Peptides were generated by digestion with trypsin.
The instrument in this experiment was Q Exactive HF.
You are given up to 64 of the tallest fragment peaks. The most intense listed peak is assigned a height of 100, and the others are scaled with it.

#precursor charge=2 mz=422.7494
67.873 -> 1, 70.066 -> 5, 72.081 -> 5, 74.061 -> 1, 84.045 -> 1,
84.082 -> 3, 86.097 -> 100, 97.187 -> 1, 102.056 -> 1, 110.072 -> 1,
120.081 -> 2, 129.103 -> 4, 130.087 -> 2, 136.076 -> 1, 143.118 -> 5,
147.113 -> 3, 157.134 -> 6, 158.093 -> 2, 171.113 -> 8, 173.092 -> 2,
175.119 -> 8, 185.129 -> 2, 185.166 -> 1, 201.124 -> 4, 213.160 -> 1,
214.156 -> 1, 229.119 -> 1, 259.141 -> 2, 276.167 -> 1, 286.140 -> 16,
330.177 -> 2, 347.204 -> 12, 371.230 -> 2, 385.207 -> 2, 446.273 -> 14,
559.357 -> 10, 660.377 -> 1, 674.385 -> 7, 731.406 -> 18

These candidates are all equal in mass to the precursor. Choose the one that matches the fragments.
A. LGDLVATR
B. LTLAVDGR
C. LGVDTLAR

A: LGDLVATR.

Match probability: 99%
Annotated peaks: 175.119 (y1); 276.167 (y2); 347.204 (y3); 446.273 (y4); 559.357 (y5); 674.385 (y6); 731.406 (y7); 171.113 (b2); 286.140 (b3); 158.093 (y1-NH3); 259.141 (y2-NH3); 330.177 (y3-NH3); 143.118 (a2); 173.092 (int AT); 185.166 (int LV-CO); 201.124 (int DL-CO); 213.160 (int LV); 229.119 (int DL); 385.207 (int GDLV); 72.081 (immonium V); 74.061 (immonium T); 86.097 (immonium L/I)